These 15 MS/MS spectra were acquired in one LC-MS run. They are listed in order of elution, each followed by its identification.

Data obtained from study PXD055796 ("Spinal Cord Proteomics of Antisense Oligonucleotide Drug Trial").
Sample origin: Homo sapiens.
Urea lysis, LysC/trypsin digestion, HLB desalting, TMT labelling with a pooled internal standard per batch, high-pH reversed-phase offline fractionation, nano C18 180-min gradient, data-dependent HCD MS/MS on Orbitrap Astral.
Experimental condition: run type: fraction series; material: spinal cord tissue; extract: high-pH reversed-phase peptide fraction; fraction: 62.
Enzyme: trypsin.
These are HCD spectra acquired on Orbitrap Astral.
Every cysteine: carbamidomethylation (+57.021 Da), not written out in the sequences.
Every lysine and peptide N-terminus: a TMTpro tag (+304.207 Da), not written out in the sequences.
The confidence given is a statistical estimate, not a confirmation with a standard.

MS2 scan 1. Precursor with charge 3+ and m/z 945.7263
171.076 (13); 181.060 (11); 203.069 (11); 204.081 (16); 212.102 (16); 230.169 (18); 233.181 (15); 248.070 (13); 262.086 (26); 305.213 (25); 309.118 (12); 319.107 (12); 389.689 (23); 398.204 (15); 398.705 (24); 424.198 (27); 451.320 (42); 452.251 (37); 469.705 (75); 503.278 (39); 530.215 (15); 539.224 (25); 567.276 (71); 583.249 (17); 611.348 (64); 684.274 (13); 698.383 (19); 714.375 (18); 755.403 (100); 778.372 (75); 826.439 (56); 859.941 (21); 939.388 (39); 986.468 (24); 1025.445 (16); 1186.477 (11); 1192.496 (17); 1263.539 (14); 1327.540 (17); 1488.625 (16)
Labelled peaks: 451.320 is y1 +K, 611.348 is y2 +C, 698.383 is y3 +S, 755.403 is y4 +G, 452.251 is b1 +M[Oxidation], 567.276 is b2 +D, 778.372 is b4 +PN, 1025.445 is b6 +CS, 503.278 is b2-CH4SO, 714.375 is b4-CH4SO, 319.107 is internal-SCA, 305.213 is intact tag
Proposed peptides:
#1 M[Oxidation]DPNCSCATGGSCTCTGSCK - very likely

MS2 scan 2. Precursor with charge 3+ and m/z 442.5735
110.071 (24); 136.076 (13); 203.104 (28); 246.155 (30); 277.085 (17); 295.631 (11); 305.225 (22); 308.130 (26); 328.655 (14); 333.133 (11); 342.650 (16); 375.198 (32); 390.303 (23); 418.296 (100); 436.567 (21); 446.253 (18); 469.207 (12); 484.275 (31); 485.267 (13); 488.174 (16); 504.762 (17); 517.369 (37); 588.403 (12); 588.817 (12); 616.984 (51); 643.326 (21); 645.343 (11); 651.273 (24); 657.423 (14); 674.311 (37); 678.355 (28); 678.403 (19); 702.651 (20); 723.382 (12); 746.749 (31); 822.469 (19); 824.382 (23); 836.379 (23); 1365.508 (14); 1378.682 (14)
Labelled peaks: 246.155 is y2 +AR, 375.198 is y3 +E, 651.273 is y5 +M[Oxidation]E, 418.296 is b1 +L, 517.369 is b2 +V, 588.403 is b3 +A, 822.469 is b5 +SM[Oxidation], 674.311 is y6-CH4SO, 657.423 is b4-H2O, 390.303 is a1, 436.567 is parent-H2O^3
Proposed peptides:
#1 LVASM[Oxidation]EEAR - near certain

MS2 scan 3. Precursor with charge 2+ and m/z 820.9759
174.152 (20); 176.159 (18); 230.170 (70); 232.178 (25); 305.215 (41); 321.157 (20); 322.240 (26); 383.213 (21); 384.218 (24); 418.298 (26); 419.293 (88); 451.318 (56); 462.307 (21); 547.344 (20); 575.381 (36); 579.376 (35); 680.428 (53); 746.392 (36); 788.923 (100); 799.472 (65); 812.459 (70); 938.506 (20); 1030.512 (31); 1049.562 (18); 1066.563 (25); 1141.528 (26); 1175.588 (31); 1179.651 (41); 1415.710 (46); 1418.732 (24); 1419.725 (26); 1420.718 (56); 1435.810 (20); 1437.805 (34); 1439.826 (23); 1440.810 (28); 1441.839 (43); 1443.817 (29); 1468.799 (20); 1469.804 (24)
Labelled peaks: 451.318 is y1 +K, 579.376 is y2 +Q, 938.506 is y5 +ETE, 418.298 is b1 +L, 1049.562 is y6-H2O, 812.459 is parent-NH3^2, 305.215 is intact tag
Proposed peptides:
#1 LREETEQK - very likely

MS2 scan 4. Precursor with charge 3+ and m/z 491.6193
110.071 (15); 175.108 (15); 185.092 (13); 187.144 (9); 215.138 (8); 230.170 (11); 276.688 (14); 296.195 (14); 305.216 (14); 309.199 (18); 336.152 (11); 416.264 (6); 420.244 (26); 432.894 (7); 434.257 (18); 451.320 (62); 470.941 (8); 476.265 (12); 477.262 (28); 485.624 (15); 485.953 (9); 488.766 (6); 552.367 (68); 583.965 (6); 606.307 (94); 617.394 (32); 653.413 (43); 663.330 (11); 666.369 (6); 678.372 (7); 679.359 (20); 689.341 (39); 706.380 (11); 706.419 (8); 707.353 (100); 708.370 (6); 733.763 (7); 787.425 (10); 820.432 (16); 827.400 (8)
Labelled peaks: 451.320 is y1 +K, 552.367 is y2 +T, 276.688 is y2^2, 653.413 is y3 +T, 420.244 is b1 +D, 477.262 is b2 +G, 606.307 is b3 +E, 707.353 is b4 +T, 820.432 is b5 +L, 689.341 is b4-H2O, 679.359 is a4, 187.144 is internal-TL-CO, 215.138 is internal-TL, 305.216 is intact tag
Proposed peptides:
#1 DGETLTTK - near certain

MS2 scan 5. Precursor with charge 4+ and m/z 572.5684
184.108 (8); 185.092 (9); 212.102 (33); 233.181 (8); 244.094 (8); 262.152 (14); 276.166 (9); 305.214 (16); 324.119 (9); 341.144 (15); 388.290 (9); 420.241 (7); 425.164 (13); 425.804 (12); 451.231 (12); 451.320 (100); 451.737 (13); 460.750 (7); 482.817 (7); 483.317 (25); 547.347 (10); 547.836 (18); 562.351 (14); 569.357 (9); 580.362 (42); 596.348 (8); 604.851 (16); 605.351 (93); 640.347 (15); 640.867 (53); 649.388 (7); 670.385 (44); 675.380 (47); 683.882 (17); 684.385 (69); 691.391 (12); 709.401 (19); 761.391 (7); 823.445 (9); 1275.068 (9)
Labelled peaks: 451.320 is y1 +K, 580.362 is y2 +E, 709.401 is y3 +E, 823.445 is y4 +N, 460.750 is y5^2 +P, 425.804 is b2^2 +KL, 483.317 is b3^2 +D, 547.836 is b4^2 +E, 605.351 is b5^2 +D, 640.867 is b6^2 +A, 684.385 is b7^2 +S, 562.351 is y2-H2O, 691.391 is y3-H2O, 596.348 is b5-H2O^2, 675.380 is b7-H2O^2, 184.108 is internal-PN-CO, 185.092 is internal-SP, 212.102 is internal-PN, 244.094 is internal-NE, 341.144 is internal-PNE, 305.214 is intact tag
Proposed peptides:
#1 KLDEDASPNEEK - near certain

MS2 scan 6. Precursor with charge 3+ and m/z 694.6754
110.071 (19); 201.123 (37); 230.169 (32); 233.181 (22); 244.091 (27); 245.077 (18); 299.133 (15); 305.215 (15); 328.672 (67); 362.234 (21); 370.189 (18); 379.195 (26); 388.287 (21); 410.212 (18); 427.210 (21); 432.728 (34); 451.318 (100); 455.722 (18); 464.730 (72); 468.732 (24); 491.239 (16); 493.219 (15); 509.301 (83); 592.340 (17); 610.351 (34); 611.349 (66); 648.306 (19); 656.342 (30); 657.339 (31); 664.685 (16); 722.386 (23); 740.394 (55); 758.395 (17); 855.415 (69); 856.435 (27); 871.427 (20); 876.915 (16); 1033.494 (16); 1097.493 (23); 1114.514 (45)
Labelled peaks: 451.318 is y1 +K, 611.349 is y2 +C, 740.394 is y3 +E, 855.415 is y4 +D, 362.234 is b1 +G, 509.301 is b2 +F, 656.342 is b3 +M[Oxidation], 871.427 is b5 +TN, 1114.514 is b8 +GAD, 722.386 is y3-H2O, 592.340 is b3-CH4SO, 1097.493 is b8-NH3, 244.091 is internal-GAD, 245.077 is internal-DE, 305.215 is intact tag
Proposed peptides:
#1 GFM[Oxidation]TNGADIDECK - near certain

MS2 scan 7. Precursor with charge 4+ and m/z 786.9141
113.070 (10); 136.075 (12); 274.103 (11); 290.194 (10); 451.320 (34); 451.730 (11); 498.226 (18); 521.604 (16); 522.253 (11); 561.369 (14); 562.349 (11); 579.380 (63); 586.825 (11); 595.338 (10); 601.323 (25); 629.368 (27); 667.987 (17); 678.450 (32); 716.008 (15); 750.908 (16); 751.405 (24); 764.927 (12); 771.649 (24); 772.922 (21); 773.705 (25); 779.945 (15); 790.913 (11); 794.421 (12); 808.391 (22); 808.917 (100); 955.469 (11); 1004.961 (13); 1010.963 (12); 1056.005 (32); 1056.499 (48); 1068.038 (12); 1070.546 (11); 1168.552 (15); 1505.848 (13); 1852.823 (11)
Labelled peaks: 451.320 is y1 +K, 579.380 is y2 +Q, 290.194 is y2^2, 678.450 is y3 +V, 629.368 is b7^2, 751.405 is b9^2 +ED, 808.917 is b10^2 +D, 1056.005 is b14^2, 561.369 is y2-H2O, 562.349 is y2-NH3, 1168.552 is b17-H2O^2, 274.103 is internal-SDA, 136.075 is Imm-Y, 1056.499 is b14^2 13C
Proposed peptides:
#1 TGSTSSKEDDYESDAATIVQK - very likely

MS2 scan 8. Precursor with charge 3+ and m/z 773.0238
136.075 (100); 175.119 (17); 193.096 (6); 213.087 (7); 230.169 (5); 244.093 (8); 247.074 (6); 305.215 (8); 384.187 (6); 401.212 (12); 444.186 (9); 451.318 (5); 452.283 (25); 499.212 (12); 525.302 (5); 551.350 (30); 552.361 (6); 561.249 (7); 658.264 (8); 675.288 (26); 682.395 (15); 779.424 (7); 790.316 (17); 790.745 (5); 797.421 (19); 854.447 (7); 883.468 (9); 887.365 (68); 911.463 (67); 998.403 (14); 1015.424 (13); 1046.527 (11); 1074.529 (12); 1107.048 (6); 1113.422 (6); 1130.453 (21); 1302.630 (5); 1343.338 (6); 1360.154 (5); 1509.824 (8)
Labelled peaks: 175.119 is y1 +R, 401.212 is y3 +PE, 561.249 is y4 +C, 675.288 is y5 +N, 790.316 is y6 +D, 887.365 is y7 +P, 444.186 is y7^2, 1015.424 is y8 +Q, 1130.453 is y9 +D, 452.283 is b1 +F, 551.350 is b2 +V, 682.395 is b3 +M, 797.421 is b4 +D, 854.447 is b5 +G, 911.463 is b6 +G, 1074.529 is b7 +Y, 1302.630 is b9 +LD, 384.187 is y3-NH3, 658.264 is y5-NH3, 998.403 is y8-NH3, 499.212 is y8-H2O^2, 1113.422 is y9-NH3, 883.468 is a6, 1046.527 is a7, 213.087 is internal-PD, 244.093 is internal-DQ, 247.074 is internal-MD, 136.075 is Imm-Y, 305.215 is intact tag
Proposed peptides:
#1 FVMDGGYLDQPDNCPER - near certain

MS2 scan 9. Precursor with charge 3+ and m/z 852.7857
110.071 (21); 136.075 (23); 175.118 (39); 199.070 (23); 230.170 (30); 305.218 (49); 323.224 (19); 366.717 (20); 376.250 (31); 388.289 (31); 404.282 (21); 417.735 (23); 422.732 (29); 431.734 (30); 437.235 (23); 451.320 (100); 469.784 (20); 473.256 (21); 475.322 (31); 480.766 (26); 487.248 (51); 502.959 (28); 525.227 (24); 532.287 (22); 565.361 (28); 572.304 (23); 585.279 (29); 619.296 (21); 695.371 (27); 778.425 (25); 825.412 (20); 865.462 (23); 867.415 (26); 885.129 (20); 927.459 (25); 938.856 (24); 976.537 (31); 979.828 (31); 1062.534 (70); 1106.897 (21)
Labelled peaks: 451.320 is y1 +K, 565.361 is y2 +N, 376.250 is b1 +A, 475.322 is b2 +V, 1062.534 is b8
Proposed peptides:
#1 AVENGSEALMILDDQTNK - very likely

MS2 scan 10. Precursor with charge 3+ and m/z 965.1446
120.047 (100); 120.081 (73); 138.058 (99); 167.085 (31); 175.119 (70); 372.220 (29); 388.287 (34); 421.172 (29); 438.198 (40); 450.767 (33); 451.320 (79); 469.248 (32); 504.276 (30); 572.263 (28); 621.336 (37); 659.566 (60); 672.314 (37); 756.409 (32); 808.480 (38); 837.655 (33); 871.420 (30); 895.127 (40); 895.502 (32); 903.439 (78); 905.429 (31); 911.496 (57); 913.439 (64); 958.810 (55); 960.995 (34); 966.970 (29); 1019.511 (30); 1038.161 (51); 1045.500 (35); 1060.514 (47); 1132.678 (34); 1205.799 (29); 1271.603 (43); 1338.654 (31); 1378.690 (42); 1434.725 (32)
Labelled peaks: 451.320 is y1 +K, 808.480 is y4 +EEV, 895.502 is y5 +S, 621.336 is b3 +MGQ, 913.439 is b5 +YE, 1060.514 is b6 +F, 1271.603 is b8 +PN, 421.172 is internal-QYE, 438.198 is internal-PNPE, 120.081 is Imm-F
Proposed peptides:
#1 MGQYEFPNPEWSEVSEEVK - very likely

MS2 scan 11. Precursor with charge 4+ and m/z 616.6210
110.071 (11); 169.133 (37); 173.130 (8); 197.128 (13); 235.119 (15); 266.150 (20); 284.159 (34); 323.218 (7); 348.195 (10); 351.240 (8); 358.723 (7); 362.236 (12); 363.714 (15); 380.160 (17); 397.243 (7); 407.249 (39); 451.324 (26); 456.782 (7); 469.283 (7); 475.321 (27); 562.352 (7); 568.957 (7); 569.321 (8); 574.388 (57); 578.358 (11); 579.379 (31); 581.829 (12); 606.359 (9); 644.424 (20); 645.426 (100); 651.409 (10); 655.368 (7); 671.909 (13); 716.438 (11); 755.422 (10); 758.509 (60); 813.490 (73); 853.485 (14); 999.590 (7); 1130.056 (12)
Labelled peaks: 451.324 is y1 +K, 579.379 is y2 +Q, 716.438 is y3 +H, 358.723 is y3^2, 813.490 is y4 +P, 407.249 is y4^2, 456.782 is y5^2 +V, 999.590 is y6 +S, 581.829 is y7^2 +Y, 655.368 is y8^2 +F, 755.422 is y10^2 +SI, 853.485 is y12^2 +PV, 569.321 is y12^3, 362.236 is b1 +G, 475.321 is b2 +L, 574.388 is b3 +V, 645.426 is b4 +A, 758.509 is b5 +I, 562.352 is y2-NH3, 169.133 is internal-PV-CO, 197.128 is internal-PV, 235.119 is internal-PH, 266.150 is internal-PVS-H2O, 284.159 is internal-PVS, 348.195 is internal-SIF, 397.243 is internal-IPVS, 110.071 is Imm-H
Proposed peptides:
#1 GLVAIPVSIFYSVPHQK - near certain

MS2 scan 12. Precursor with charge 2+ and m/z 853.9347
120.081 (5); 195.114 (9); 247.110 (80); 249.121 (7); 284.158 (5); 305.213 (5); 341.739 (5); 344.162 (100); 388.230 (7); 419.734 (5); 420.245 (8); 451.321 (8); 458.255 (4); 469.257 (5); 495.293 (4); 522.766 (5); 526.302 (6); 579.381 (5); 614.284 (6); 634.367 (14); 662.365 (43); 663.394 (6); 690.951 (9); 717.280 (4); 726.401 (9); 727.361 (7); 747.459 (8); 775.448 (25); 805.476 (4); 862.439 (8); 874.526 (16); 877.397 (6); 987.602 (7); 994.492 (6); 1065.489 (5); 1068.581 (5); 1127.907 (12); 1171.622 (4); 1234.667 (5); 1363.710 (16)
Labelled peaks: 247.110 is y2 +PM, 344.162 is y3 +P, 420.245 is b1 +D, 662.365 is b3 +LE, 775.448 is b4 +I, 874.526 is b5 +V, 987.602 is b6 +L, 1234.667 is b8 +CS, 1363.710 is b9 +E, 634.367 is a3, 747.459 is a4, 195.114 is internal-PP, 305.213 is intact tag
Proposed peptides:
#1 DLEIVLCSEPPM - near certain

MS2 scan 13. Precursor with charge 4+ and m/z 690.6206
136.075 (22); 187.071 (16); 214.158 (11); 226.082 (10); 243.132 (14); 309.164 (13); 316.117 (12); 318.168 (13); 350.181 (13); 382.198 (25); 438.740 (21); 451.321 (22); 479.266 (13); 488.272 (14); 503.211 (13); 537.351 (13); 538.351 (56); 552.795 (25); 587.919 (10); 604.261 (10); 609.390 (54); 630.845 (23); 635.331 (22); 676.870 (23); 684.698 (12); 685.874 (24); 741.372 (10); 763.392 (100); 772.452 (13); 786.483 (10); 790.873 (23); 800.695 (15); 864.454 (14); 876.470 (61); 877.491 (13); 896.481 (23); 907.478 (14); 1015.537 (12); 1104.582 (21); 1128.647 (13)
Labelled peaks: 451.321 is y1 +K, 538.351 is y2 +S, 609.390 is y3 +A, 772.452 is y4 +Y, 1015.537 is y6 +NE, 685.874 is y9^2 +ELI, 635.331 is b3 +NSE, 763.392 is b4 +Q, 876.470 is b5 +I, 1104.582 is b7 +VE, 676.870 is y9-H2O^2, 488.272 is b2-H2O, 187.071 is internal-GE, 243.132 is internal-EL, 136.075 is Imm-Y
Proposed peptides:
#1 NSEQIVEVGEELINEYASK - near certain

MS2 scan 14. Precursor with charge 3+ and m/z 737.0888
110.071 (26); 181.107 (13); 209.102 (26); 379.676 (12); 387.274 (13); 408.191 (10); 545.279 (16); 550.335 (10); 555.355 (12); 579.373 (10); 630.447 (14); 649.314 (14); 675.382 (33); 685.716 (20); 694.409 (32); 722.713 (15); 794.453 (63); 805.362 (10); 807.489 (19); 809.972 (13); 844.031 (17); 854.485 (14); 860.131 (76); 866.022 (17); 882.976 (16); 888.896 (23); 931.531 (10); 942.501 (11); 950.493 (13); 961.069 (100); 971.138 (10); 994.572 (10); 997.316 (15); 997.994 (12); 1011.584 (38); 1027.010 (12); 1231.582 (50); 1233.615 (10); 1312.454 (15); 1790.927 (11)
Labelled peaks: 387.274 is y3 +VLR, 550.335 is y4 +Y, 794.453 is y6 +PF, 931.531 is y7 +H, 694.409 is b3 +IFE, 807.489 is b4 +I, 1011.584 is b6 +FG, 408.191 is internal-PFY, 110.071 is Imm-H
Proposed peptides:
#1 IFEIFGPVAHPFYVLR - very likely

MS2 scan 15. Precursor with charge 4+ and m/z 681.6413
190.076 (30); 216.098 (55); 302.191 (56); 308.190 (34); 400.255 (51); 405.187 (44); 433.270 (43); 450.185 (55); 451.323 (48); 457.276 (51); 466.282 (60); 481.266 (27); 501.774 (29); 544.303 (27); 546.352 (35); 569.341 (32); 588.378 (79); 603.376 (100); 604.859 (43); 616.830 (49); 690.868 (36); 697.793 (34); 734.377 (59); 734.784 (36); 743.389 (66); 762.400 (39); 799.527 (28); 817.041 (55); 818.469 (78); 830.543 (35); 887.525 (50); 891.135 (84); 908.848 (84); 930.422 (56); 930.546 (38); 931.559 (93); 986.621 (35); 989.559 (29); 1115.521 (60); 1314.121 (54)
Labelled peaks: 451.323 is y1 +K, 588.378 is y2 +H, 818.469 is y4 +TE, 466.282 is y5^2 +L, 690.868 is y9^2, 433.270 is b1 +Q, 546.352 is b2 +L, 603.376 is b3 +G, 931.559 is b6 +ITN, 457.276 is y5-H2O^2
Proposed peptides:
#1 QLGITNVLSLFCAALTEHK - near certain